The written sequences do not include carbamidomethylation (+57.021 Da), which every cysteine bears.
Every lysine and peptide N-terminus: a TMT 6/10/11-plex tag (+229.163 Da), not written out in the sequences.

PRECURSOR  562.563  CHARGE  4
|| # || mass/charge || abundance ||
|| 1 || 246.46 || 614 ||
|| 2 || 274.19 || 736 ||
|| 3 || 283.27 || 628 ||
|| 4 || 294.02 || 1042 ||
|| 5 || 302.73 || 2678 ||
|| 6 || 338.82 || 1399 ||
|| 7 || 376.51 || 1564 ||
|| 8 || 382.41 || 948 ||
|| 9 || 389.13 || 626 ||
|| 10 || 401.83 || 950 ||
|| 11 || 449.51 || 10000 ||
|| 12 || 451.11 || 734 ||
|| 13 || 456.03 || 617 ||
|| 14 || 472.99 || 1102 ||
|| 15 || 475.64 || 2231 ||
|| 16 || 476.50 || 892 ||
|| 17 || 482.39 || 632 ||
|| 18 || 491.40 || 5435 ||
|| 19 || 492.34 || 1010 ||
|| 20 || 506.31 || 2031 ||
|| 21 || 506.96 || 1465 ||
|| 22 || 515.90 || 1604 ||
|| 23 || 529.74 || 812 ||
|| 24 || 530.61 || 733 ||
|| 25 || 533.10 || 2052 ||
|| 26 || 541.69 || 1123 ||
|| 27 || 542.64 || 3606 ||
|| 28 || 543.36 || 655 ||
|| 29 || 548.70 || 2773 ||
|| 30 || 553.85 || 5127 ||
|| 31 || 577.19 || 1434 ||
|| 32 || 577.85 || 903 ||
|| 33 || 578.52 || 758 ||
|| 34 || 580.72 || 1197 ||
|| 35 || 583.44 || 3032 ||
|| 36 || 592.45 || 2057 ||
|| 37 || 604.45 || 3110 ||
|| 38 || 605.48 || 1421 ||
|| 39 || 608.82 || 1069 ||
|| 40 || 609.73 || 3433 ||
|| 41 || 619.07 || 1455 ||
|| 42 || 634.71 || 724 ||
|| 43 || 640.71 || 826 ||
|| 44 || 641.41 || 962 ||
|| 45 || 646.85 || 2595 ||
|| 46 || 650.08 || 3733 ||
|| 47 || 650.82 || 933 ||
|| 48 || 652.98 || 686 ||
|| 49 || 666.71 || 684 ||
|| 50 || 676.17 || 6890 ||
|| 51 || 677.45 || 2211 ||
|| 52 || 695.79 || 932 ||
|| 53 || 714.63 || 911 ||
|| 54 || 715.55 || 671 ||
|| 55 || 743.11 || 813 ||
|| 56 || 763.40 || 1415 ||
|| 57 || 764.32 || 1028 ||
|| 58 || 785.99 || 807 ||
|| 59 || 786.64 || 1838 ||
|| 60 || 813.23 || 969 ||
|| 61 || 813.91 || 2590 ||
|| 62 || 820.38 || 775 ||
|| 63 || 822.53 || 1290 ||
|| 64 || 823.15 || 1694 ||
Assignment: FSLVSGEDTANPPVIDK
Probability: 0.99
PTMs: only the fixed ones; Molecular formula: C95[13C]8H165N21[15N]2O32; Calculated monoisotopic mass: 2246.2200 Da; Matched intensity: 44%; Bonds covered: 11 of 16; From protein: Intermembrane lipid transfer protein VPS13C (Vps13c, Q8BX70); Residues: 1273-1289
Fragment ions: 449.51 (y6 2+); 676.17 (b11 2+); 491.40 (y2); 650.08 (y10 2+); 604.45 (y3); 583.44 (b9 2+); 592.45 (y9 2+); 533.10 (b8 2+ or y8-H2O 2+); 786.64 (y13 2+); 376.51 (y1); 619.07 (b10 2+); 605.48 (y3 isotope); 763.40 (b5); 822.53 (b14 2+); 492.34 (y2 isotope); 714.63 (y11 2+); 743.11 (y12 2+); 820.38 (b6); 246.46 (y2 2+)

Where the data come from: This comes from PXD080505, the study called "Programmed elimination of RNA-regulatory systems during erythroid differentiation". The study's record names Homo sapiens and Mus musculus. Recorded for this sample: material: sorted blood reticulocytes; method: TMT multiplexed, SPS-MS3 with FAIMS; fraction: BPRP fraction 08. The peptides result from digestion with trypsin. Fragmentation technique: CID. Expect fragment mass errors of up to 0.5 m/z.